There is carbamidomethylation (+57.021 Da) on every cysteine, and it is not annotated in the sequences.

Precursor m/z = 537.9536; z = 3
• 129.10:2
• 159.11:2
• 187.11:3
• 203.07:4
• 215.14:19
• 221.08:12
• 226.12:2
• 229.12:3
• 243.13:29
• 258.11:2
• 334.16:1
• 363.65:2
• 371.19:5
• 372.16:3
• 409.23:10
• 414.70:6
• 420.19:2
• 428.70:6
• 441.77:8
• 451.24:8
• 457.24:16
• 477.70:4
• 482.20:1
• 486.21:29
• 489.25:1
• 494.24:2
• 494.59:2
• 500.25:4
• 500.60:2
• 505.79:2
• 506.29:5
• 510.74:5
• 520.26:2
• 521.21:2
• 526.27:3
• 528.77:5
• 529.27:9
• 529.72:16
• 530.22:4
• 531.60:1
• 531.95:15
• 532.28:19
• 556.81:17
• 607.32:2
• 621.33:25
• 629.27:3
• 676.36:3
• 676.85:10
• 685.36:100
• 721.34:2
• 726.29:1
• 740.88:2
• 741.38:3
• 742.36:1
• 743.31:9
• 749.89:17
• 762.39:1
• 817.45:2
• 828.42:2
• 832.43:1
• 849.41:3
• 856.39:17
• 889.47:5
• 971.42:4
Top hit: LEQETEPLRNINR (confidence 99%)
Modified residues: none; Elemental formula: C67H114N22O24; Mass error: +0.8 ppm; Matched intensity: 58%; Backbone bonds with an ion: 6 of 12; Order not shown by the fragments: P7-R13
Peaks accounted for: y11 2+ at 685.36; b2 at 243.13; y10 2+ at 621.33; a2 at 215.14; prec-NH3 3+ at 532.28; y12 2+ at 749.89; y9 2+ at 556.81; y11 3+ at 457.24; prec-H2O 3+ at 531.95; y11-NH3 2+ at 676.85; y7 2+ at 441.77; b3 at 371.19; y8 2+ at 506.29; y11-H2O 2+ at 676.36; y12-NH3 2+ at 741.38; y12-H2O 2+ at 740.88; internal EQ at 258.11

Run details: Sample details: run type: standard. For these spectra the fragmentation method was HCD. No biological sample was used; the peptides were synthesised.